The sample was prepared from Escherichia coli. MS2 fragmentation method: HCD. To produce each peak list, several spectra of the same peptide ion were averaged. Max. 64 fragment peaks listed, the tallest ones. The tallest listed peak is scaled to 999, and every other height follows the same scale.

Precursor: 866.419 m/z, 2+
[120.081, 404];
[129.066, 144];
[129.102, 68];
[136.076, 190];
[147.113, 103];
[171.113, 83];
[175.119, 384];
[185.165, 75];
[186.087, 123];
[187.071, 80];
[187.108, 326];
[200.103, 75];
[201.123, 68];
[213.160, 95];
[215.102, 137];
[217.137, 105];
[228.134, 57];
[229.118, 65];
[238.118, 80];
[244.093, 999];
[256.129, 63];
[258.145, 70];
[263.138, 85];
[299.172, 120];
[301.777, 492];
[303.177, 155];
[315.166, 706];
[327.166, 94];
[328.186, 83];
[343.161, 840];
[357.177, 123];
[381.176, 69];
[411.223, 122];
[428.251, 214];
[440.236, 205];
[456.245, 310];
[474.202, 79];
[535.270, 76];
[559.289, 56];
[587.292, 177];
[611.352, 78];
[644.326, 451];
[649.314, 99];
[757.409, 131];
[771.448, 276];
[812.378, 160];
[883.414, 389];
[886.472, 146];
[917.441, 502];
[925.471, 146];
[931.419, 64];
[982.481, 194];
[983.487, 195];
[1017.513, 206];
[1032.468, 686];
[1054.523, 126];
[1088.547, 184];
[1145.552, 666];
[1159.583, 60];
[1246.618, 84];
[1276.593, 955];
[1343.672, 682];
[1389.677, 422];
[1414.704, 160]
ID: GADVIMLDC(+57.02)LGFHQR [confident, 99%]
Mods: carbamidomethylation on C9
Molecular formula: C74H118N22O22S2
Monoisotopic mass: 1730.8232 Da
Share of listed intensity explained: 59%
Protein match: Protein AroM (aroM, P0AE28)
Location: 182-196
Order not fixed by the main ion series: G1-A2, G11-F12
Labelled peaks:
imm F 120.081
b2+ 129.066
LG internal 171.113
y1+ 175.119
VI-CO internal 185.165
AD internal 187.071
DV-CO internal 187.108
LD-CO internal 201.123
VI internal 213.160
DV internal 215.102
LD internal 229.118
b3+ 244.093
y2+ 303.177
a4+ 315.166
DVI internal 328.186
b4+ 343.161
a5+ 428.251
y3+ 440.236
b5+ 456.245
a6+ 559.289
b6+ 587.292
y5+ 644.326
y6+ 757.409
y7+ 917.441
y8+ 1032.468
y10+ 1276.593
y11+ 1389.677